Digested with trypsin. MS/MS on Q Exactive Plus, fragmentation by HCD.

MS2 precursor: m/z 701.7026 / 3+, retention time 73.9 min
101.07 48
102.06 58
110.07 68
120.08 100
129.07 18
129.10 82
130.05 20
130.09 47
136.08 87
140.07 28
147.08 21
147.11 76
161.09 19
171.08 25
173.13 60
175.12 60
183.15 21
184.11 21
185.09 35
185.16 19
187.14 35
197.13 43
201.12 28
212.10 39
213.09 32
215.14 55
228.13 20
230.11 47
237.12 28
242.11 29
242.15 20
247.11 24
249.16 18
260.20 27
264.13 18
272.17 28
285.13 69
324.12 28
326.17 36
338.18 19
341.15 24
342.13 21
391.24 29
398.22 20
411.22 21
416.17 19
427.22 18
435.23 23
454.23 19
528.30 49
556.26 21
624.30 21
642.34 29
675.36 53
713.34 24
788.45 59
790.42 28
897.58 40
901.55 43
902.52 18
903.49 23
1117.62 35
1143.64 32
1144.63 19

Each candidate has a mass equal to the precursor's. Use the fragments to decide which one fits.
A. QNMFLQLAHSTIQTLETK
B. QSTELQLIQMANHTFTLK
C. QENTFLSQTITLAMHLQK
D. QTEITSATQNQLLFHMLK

It's D: QTEITSATQNQLLFHMLK. The b and y ion matches total 1 for A, 2 for B, 1 for C and 10 for D.

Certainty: high
Identified fragments:
120.08  immonium F
129.10  y1-18
147.11  y1
110.07  immonium H
788.45  y6
102.06  immonium E
675.36  y5
528.30  y4
101.07  a1
130.09  y1-17
230.11  b2
901.55  y7
212.10  b2-18
1143.64  y9
213.09  b2-17
391.24  y3
260.20  y2
341.15  b3-18
713.34  b7-18
556.26  b5-17
342.13  b3-17
398.22  internal LFH
338.18  y5^2
454.23  b4-18
416.17  internal FHM